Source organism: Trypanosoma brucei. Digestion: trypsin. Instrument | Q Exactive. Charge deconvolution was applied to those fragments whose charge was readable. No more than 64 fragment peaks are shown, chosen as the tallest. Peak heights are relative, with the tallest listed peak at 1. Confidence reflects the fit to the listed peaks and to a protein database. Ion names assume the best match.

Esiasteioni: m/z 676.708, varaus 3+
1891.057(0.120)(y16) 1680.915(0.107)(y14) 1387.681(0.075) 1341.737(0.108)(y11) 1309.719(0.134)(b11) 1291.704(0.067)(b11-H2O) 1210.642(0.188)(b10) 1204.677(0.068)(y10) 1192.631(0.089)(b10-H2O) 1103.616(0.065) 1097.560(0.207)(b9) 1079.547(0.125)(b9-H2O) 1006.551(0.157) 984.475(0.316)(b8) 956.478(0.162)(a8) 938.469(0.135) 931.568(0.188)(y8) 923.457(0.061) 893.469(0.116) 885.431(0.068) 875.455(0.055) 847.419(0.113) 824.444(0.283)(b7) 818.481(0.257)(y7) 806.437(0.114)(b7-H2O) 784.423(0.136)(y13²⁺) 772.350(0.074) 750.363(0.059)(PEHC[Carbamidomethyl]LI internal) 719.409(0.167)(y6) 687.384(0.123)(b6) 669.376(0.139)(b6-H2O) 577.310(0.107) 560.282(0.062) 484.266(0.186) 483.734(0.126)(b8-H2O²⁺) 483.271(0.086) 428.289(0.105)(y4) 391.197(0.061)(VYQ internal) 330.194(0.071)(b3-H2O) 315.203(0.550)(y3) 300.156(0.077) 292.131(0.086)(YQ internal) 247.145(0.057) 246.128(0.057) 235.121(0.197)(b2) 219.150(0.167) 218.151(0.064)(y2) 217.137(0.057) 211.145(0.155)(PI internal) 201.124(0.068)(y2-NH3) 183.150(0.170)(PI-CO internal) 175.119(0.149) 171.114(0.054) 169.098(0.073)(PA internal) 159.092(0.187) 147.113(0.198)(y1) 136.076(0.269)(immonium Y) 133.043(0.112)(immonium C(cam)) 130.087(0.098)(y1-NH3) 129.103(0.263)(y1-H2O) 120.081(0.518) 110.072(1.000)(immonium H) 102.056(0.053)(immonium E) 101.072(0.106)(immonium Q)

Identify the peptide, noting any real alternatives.
HPILPEHC[Carbamidomethyl]LIVYQLPAK
How sure: almost certain

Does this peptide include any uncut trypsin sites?
None present.

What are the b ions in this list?
b2, b6, b7, b8, b9, b10 and b11.